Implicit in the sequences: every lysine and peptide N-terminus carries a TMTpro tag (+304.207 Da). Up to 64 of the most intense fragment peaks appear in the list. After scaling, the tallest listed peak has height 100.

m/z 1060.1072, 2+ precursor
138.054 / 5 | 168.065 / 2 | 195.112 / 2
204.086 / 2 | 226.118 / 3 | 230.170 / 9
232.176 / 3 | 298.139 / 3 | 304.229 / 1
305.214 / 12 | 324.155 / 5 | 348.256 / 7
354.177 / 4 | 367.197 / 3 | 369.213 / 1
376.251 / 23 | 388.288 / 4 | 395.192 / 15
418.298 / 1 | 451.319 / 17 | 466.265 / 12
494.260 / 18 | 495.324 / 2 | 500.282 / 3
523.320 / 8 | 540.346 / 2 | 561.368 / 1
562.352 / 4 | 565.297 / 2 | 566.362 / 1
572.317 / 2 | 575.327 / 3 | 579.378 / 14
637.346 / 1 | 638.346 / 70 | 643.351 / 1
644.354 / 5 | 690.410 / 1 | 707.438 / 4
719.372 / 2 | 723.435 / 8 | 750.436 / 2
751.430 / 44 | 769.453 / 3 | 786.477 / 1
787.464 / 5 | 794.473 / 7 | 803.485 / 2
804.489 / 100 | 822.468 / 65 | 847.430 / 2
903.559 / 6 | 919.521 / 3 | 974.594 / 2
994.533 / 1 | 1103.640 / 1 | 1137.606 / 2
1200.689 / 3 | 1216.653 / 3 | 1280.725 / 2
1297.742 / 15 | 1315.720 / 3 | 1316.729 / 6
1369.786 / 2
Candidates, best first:
- AFDLAPPEAVPQQK (firm, 99%)
Elemental formula: C85[13C]14H157N19[15N]4O27 | Calculated monoisotopic mass: 2118.1970 Da | Error: +1.3 ppm | Source protein: Phosphopentomutase (Pgm2, Q7TSV4) | Location: 277-290 | Protein's organism: Mus musculus | Order not shown by the fragments: none
What each peak is:
- internal-PP, 195.112
- internal-PQ, 226.118
- internal-PEA, 298.139
- cleaved tag, 305.214
- internal-PPE, 324.155
- a1, 348.256
- internal-PQQ, 354.177
- b1, 376.251
- internal-APPE, 395.192
- y1, 451.319
- internal-PPEAV, 494.260
- a2, 495.324
- b2, 523.320
- y2-H2O, 561.368
- y2-NH3, 562.352
- y2, 579.378
- b3, 638.346
- y3-NH3, 690.410
- y3, 707.438
- a4, 723.435
- b4, 751.430
- y4-H2O, 786.477
- y4-NH3, 787.464
- a5, 794.473
- y4, 804.489
- b5, 822.468
- y5, 903.559
- b6, 919.521
- y6, 974.594
- y7, 1103.640
- y8, 1200.689
- b9, 1216.653
- y9-NH3, 1280.725
- y9, 1297.742
- b10, 1315.720

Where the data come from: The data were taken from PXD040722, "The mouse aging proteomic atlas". Sample from Mus musculus. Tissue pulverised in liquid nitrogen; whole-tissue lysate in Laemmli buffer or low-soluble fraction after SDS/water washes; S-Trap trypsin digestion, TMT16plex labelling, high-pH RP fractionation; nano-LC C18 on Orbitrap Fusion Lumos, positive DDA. Recorded for this sample: strain: C57BL/6J; genotype: wild type; mixed in run: ages 6, 15, 24 and 30 months. Digestion: trypsin. The instrument used was Orbitrap Fusion Lumos.